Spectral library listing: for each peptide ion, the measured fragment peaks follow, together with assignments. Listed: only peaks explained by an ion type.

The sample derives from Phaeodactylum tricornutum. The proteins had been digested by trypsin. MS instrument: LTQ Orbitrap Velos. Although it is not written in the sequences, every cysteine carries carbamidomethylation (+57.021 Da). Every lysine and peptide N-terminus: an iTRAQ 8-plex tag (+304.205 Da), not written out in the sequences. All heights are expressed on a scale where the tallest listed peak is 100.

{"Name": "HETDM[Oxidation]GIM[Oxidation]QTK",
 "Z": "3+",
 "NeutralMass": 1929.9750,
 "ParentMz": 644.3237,
 "mz": [496.226, 552.363, 451.316, 467.715, 827.458, 763.457, 680.419, 442.269, 394.196, 991.440, 305.209, 663.395, 552.766, 787.384, 927.444, 1104.528, 487.217, 571.309, 622.998, 662.409],
 "rel_int": [100, 52, 43, 36, 36, 33, 29, 29, 29, 26, 25, 24, 22, 19, 19, 18, 15, 15, 11, 9],
 "ion": ["b6++", "y2", "y1", "b5++", "y4", "y4-CH4SO", "y3", "b1", "b4++", "b6", "cleaved tag", "y3-NH3", "b7++", "b4", "b6-CH4SO", "b7", "b6-H2O++", "b2", "precursor-CH4SO+++", "y3-H2O"]}
Confidence: 0.90

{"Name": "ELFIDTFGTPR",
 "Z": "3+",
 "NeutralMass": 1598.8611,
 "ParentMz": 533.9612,
 "mz": [547.334, 434.253, 694.404, 793.383, 175.119, 305.210, 430.241, 666.404, 775.375, 678.355, 255.145, 577.311, 519.339, 102.055, 922.507, 888.447, 906.467, 272.170],
 "rel_int": [100, 99, 96, 80, 79, 76, 70, 70, 53, 43, 37, 25, 21, 20, 19, 19, 18, 18],
 "ion": ["b2", "b1", "b3", "y7", "y1", "cleaved tag", "y4", "a3", "y7-H2O", "y6", "y2-NH3", "y5", "a2", "Imm-E", "b5", "y8-H2O", "y8", "y2"]}
Confidence: 0.99